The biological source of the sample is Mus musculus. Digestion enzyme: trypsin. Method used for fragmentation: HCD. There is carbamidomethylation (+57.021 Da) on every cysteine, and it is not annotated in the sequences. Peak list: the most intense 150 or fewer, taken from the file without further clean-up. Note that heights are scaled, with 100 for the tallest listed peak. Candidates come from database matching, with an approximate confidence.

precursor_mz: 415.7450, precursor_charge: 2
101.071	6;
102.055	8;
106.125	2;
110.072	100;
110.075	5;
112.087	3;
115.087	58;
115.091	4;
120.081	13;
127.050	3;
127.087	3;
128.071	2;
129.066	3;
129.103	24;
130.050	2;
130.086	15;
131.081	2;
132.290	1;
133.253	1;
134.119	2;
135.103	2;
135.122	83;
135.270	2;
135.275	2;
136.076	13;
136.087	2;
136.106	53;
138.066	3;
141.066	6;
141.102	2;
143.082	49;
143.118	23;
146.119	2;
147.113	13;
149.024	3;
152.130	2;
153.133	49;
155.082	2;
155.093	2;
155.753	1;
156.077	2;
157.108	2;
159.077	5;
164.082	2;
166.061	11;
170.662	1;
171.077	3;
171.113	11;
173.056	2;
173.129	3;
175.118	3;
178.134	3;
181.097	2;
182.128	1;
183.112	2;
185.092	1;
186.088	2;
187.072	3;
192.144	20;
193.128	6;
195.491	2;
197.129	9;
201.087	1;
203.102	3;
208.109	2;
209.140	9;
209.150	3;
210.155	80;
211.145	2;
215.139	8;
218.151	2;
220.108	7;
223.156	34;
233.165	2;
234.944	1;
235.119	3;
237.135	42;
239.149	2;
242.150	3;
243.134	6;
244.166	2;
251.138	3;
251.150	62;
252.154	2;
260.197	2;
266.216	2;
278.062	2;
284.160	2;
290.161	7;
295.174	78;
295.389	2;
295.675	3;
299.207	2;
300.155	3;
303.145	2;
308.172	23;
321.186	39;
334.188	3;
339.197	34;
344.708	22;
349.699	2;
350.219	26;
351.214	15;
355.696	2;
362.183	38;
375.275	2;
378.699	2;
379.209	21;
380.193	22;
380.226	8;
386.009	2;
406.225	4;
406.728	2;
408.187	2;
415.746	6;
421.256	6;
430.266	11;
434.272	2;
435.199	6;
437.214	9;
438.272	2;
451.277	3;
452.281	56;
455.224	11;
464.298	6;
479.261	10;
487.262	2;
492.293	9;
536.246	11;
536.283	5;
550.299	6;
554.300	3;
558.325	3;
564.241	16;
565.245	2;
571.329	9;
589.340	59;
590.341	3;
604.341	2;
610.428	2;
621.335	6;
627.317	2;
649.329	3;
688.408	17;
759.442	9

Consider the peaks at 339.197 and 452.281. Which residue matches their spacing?
Between the peaks lies a gap of 113.084, matching leucine or isoleucine (L/I), for which the residue mass is 113.084.

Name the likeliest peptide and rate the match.
AAVHLEGK(+6) 0.99

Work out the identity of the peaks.
102.055 (imm. E), 110.072 (imm. H), 115.087 (a2), 135.122 (y1-H2O), 136.106 (y1-NH3), 143.082 (b2), 143.118 (internal AV-CO), 153.133 (y1), 159.077 (internal EG-CO), 171.113 (internal AV), 187.072 (internal EG), 192.144 (y2-H2O), 193.128 (y2-NH3), 209.140 (internal VH-CO), 210.155 (y2), 215.139 (internal LE-CO), 223.156 (internal HL-CO), 237.135 (internal VH), 242.150 (b3), 243.134 (internal LE), 251.150 (internal HL), 252.154 (internal HL isotope), 295.174 (y5^2+), 295.675 (y5^2+ isotope), 300.155 (internal LEG), 308.172 (internal AVH), 321.186 (y3-H2O), 339.197 (y3), 344.708 (y6^2+), 350.219 (internal VHL), 351.214 (a4), 362.183 (internal HLE-H2O), 379.209 (b4), 380.193 (internal HLE), 380.226 (y7^2+), 415.746 (precursor^2+), 421.256 (internal AVHL), 434.272 (y4-H2O), 437.214 (internal HLEG), 452.281 (y4), 464.298 (a5), 479.261 (internal VHLE), 492.293 (b5), 571.329 (y5-H2O), 589.340 (y5), 590.341 (y5 isotope), 621.335 (b6), 688.408 (y6), 759.442 (y7)

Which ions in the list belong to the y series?
y1, y2, y3, y4, y5, y6 and y7.

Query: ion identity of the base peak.
m/z 110.072 is assigned as imm. H, that is, the immonium ion of histidine.